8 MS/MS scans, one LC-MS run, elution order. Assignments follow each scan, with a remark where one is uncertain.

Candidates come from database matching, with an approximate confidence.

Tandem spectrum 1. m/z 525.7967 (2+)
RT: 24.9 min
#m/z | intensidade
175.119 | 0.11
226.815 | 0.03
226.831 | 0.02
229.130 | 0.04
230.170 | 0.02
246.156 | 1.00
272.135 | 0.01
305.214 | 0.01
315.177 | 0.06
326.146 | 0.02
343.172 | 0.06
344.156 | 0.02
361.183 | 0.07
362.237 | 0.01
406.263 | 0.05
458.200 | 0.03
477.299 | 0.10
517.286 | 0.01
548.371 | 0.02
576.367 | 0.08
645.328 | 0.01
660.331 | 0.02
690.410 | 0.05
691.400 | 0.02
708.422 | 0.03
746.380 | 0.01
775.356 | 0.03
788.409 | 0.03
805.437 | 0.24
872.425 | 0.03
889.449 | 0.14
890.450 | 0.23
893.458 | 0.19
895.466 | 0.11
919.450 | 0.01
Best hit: [+304.2071]-TAVNN[+0.9840]AR
Probability correct: 99%
Monoisotopic mass: 1049.5790 Da; Mass error: -0.2 ppm; Backbone bonds with an ion: 6 of 6; Order not fixed by the main ion series: none
Labelled peaks: 175.119 y1, 229.130 y2-NH3, 246.156 y2, 305.214 cleaved tag, 343.172 y3-H2O, 344.156 y3-NH3, 361.183 y3, 406.263 b1, 458.200 y4-NH3, 477.299 b2, 517.286 prec-NH3++, 548.371 a3, 576.367 b3, 645.328 y6, 690.410 b4, 788.409 b5-NH3, 805.437 b5

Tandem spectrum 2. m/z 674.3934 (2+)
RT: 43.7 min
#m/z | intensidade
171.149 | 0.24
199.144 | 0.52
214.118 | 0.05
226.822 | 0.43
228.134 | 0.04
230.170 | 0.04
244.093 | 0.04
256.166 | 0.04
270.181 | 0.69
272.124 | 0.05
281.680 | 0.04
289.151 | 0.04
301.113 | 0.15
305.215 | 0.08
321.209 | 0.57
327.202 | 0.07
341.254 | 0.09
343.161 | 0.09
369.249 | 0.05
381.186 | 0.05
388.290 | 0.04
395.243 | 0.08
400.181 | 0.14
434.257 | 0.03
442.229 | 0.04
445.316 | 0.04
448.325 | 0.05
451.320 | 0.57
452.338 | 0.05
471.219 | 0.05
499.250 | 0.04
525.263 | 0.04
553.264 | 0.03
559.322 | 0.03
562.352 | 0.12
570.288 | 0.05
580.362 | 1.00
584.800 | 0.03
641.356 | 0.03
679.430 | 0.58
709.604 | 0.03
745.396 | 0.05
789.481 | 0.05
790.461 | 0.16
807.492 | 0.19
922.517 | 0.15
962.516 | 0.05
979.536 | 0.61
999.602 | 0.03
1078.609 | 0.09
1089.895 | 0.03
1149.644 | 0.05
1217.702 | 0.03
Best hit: VVAVGDQVEK[+304.2071]
Probability correct: 99%
Monoisotopic mass: 1346.7730 Da; Mass error: -0.6 ppm; Backbone bonds with an ion: 8 of 9; Order not fixed by the main ion series: none
Labelled peaks: 171.149 a2, 199.144 b2, 228.134 QV internal, 244.093 DQ internal, 270.181 b3, 272.124 VGD internal, 301.113 GDQ internal, 305.215 cleaved tag, 327.202 VAVG internal, 341.254 a4, 343.161 DQV internal, 369.249 b4, 400.181 VGDQ internal, 451.320 y1, 562.352 y2-H2O, 580.362 y2, 679.430 y3, 789.481 y4-H2O, 790.461 y4-NH3, 807.492 y4, 922.517 y5, 962.516 y6-NH3, 979.536 y6, 1078.609 y7, 1149.644 y8

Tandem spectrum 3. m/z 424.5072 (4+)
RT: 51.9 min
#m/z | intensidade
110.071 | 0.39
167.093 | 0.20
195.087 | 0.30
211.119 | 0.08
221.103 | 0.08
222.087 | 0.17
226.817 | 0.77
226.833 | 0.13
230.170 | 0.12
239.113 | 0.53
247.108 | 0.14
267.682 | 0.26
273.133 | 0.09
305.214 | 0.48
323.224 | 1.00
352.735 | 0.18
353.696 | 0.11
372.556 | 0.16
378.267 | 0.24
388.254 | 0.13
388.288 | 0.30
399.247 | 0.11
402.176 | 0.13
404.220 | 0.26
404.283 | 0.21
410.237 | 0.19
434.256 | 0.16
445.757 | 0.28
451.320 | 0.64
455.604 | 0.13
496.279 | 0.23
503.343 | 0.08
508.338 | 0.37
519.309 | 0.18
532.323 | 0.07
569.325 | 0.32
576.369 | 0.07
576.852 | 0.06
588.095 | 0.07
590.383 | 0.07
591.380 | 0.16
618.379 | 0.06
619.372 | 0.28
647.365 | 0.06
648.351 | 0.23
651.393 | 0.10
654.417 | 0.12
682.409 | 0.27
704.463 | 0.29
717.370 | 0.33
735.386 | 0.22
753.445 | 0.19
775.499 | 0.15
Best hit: [+304.2071]-THYTLALT[-18.0106]GK[+304.2071]
Probability correct: 90%
Monoisotopic mass: 1694.0012 Da; Mass error: -0.9 ppm; Backbone bonds with an ion: 8 of 9; Order not fixed by the main ion series: T1-H2
Labelled peaks: 110.071 imm H, 305.214 cleaved tag, 352.735 y4++, 353.696 b3++, 378.267 a1, 388.254 y5++, 402.176 HYT internal, 404.220 b4++, 451.320 y1, 496.279 b6++, 508.338 y2, 576.852 y8++, 591.380 y3, 704.463 y4, 775.499 y5

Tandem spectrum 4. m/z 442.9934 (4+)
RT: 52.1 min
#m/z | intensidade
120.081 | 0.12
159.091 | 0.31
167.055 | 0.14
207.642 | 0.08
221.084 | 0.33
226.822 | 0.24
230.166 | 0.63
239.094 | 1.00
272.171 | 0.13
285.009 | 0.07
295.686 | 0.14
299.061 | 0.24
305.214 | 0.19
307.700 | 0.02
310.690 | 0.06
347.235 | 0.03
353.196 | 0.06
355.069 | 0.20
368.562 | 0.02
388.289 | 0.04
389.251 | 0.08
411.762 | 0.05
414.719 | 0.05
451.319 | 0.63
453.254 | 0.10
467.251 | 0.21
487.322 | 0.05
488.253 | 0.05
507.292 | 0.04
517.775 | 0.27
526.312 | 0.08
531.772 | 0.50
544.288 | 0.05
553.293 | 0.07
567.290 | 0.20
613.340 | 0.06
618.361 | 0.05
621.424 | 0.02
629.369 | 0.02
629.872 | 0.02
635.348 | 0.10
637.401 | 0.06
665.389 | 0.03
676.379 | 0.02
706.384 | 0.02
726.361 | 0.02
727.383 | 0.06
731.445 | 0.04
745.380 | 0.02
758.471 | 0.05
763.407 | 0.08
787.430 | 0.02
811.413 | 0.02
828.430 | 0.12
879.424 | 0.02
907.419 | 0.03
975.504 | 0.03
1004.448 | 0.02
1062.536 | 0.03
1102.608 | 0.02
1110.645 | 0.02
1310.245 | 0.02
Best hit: [+304.2071]-MIMLFTNSHTIR selected as M+1
Probability correct: 65%
Labelled peaks: 120.081 imm F, 305.214 cleaved tag, 389.251 y3, 414.719 y7++, 488.253 y8++, 526.312 y4, 613.340 y5, 727.383 y6, 828.430 y7, 975.504 y8

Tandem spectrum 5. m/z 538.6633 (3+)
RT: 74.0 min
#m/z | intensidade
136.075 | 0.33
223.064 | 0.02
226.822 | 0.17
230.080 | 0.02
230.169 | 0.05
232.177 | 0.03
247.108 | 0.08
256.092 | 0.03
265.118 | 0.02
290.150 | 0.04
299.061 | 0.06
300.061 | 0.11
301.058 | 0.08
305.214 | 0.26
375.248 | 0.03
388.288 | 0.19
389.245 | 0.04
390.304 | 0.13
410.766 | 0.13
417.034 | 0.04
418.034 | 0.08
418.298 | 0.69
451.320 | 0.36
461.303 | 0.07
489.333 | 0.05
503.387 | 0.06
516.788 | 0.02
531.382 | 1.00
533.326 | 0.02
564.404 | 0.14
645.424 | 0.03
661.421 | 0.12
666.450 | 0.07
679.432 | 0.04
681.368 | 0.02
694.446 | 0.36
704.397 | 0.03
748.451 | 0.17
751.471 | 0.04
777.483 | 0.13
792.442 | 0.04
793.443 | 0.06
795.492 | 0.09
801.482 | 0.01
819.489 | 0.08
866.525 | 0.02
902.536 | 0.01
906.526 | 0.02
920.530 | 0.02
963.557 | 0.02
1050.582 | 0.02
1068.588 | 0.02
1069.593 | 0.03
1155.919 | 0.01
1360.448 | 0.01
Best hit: [+304.2071]-LIYTAS[-18.0106]DLK[+304.2071]
Probability correct: 55%
Also possible: [+304.2071]-LIYTASD[-18.0106]LK[+304.2071] [30%]
Labelled peaks (top candidate): 136.075 imm Y, 247.108 YT-H2O internal, 256.092 AS[-18.0106]D internal, 265.118 YT internal, 305.214 cleaved tag, 390.304 a1, 418.298 b1, 451.320 y1, 503.387 a2, 531.382 b2, 564.404 y2, 661.421 y3-H2O, 666.450 a3, 679.432 y3, 694.446 b3, 748.451 y4, 777.483 b4-H2O, 795.492 b4, 801.482 y5-H2O, 819.489 y5, 866.525 b5, 920.530 y6, 1050.582 b7

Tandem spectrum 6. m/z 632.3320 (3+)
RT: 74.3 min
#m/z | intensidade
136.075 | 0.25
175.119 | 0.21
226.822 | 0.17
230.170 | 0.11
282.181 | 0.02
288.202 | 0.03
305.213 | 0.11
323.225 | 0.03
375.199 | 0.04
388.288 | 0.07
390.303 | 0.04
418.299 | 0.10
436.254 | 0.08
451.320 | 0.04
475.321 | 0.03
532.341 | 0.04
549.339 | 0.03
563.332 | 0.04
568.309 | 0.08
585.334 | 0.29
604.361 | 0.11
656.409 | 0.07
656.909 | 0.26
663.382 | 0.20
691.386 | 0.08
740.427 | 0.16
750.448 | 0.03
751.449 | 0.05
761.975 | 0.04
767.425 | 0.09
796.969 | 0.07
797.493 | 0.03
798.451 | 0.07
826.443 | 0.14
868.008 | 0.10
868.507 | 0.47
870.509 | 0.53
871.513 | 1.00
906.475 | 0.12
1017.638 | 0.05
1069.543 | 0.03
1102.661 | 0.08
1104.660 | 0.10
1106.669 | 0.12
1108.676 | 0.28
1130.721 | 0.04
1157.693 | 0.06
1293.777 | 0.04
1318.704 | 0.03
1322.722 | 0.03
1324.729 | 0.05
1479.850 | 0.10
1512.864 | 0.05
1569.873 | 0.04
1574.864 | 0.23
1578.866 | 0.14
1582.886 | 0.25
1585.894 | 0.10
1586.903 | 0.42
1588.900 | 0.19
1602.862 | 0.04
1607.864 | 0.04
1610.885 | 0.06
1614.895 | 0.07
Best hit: [+304.2071]-MLGGYYSQQQFLR
Probability correct: 95%
Monoisotopic mass: 1893.9732 Da; Mass error: +0.5 ppm; Backbone bonds with an ion: 9 of 12; Order not fixed by the main ion series: S7-Q8, Q10-F11
Labelled peaks: 136.075 imm Y, 175.119 y1, 288.202 y2, 305.213 cleaved tag, 436.254 b1, 549.339 b2, 563.332 y4, 663.382 b4, 691.386 y5, 798.451 a5, 826.443 b5, 906.475 y7, 1069.543 y8

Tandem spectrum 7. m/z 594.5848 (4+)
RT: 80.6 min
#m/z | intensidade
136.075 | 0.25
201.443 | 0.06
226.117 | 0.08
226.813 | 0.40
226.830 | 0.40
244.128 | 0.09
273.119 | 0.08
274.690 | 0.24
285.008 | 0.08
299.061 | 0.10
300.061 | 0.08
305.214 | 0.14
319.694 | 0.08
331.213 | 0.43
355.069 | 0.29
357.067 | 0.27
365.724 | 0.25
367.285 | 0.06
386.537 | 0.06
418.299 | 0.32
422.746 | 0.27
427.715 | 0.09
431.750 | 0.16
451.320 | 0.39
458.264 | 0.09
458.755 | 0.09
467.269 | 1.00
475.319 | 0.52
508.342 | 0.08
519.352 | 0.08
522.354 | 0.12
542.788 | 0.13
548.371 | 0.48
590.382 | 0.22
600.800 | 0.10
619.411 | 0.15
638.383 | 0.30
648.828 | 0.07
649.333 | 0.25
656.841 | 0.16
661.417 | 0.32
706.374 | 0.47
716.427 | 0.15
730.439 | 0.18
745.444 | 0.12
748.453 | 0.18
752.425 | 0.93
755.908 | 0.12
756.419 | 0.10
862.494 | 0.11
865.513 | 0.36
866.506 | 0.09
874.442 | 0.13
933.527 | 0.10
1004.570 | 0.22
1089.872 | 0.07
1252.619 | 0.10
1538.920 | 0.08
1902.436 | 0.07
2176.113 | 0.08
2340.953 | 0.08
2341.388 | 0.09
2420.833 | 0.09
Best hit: [+304.2071]-LGYNLVVLDSQNNPAK[+304.2071] + a sodium ion in place of a proton (+21.982 Da) (site open)
Probability correct: 90%
Labelled peaks: 136.075 imm Y, 305.214 cleaved tag, 418.299 b1, 451.320 y1, 475.319 b2, 522.354 y2, 619.411 y3, 638.383 b3, 656.841 y9++, 706.374 y10++, 716.427 y4-NH3, 752.425 b4, 755.908 y11++, 865.513 b5

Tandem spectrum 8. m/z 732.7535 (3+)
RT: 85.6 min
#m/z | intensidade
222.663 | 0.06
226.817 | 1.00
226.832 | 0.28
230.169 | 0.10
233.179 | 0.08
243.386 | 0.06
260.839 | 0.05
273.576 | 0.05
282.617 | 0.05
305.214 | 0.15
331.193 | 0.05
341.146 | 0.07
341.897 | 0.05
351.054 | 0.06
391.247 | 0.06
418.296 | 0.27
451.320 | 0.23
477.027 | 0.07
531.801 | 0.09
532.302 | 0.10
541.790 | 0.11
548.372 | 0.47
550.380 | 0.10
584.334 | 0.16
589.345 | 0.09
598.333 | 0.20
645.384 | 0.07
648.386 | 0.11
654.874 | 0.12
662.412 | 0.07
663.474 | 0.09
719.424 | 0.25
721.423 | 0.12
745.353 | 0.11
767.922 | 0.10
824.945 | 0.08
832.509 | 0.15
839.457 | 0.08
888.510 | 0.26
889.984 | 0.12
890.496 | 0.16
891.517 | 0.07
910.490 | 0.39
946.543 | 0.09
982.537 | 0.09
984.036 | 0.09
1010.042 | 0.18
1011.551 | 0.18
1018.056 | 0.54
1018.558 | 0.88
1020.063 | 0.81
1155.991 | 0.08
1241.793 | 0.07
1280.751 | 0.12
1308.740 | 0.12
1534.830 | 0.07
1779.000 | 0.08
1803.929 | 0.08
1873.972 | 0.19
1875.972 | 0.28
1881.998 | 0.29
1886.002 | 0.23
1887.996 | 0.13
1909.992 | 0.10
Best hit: [+304.2071]-LTEALNNLIPENPK[+304.2071] + a sodium ion in place of a proton (+21.982 Da) (site open)
Probability correct: 90%
Labelled peaks: 305.214 cleaved tag, 418.296 b1, 451.320 y1, 548.372 y2, 645.384 y3-NH3, 648.386 b3, 662.412 y3, 719.424 b4, 832.509 b5, 839.457 y12++, 889.984 y13++, 910.490 y5, 946.543 b6, 1534.830 b11

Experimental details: Digestion enzyme: trypsin. The data come from Orbitrap Fusion Lumos.